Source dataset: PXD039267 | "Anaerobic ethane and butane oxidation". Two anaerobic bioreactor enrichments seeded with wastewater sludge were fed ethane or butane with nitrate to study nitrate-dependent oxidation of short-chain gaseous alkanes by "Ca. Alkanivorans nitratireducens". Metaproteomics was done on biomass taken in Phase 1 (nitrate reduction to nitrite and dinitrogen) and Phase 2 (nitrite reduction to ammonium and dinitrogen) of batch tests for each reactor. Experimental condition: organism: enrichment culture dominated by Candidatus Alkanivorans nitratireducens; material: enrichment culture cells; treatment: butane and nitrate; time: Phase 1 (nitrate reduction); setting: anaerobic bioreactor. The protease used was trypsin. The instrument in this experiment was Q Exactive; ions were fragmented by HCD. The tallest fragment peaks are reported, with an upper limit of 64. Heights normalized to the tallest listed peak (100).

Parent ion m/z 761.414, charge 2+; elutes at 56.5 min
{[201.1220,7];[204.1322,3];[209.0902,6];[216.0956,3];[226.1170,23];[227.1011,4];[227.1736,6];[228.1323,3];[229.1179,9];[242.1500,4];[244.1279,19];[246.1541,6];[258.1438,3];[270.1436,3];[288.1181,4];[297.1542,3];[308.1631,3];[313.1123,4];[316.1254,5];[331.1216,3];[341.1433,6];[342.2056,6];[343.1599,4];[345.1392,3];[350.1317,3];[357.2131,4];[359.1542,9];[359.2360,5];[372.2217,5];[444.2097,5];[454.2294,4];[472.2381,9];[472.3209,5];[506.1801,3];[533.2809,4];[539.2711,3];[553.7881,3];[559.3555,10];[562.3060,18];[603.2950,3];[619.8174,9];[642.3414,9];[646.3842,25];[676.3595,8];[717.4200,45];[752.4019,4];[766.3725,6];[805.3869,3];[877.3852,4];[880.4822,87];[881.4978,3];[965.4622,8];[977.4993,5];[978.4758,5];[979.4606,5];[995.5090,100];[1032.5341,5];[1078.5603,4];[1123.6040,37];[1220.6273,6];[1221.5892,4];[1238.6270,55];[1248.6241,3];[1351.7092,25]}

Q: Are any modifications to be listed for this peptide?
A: No, none.

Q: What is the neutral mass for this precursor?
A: 1520.813 Da = 2 × (m/z − 1.00728).

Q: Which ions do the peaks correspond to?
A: y2+ +AR (246.1541) | y3+ +L (359.2360) | y4+ +L (472.3209) | y5+ +S (559.3555) | y6+ +S (646.3842) | y7+ +A (717.4200) | y8+ +Y (880.4822) | y9+ +D (995.5090) | y10+ +K (1123.6040) | y10++ (562.3060) | y11+ +D (1238.6270) | y11++ (619.8174) | y12+ +I (1351.7092) | y12++ (676.3595) | b6+ (642.3414) | y9-H2O+ (977.4993) | y9-NH3+ (978.4758) | y10-NH3++ (553.7881) | y11-H2O+ (1220.6273) | parent-H2O++ (752.4019) | int(SL) (201.1220) | int(LL) (227.1736) | int(ID) (229.1179) | int(DK) (244.1279) | int(DYA) (350.1317) | int(IDK) (357.2131) | int(DKD) (359.1542) | int(IDKD) (472.2381)

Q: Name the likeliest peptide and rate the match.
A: AVIDKDYASSLLAR (99%)

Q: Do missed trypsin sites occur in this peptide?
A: Yes, 1: after K5.

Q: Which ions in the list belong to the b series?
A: b6.

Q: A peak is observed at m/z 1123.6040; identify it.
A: m/z 1123.6040 represents y10+, namely the last 10 residues (KDYASSLLAR), charge 1+.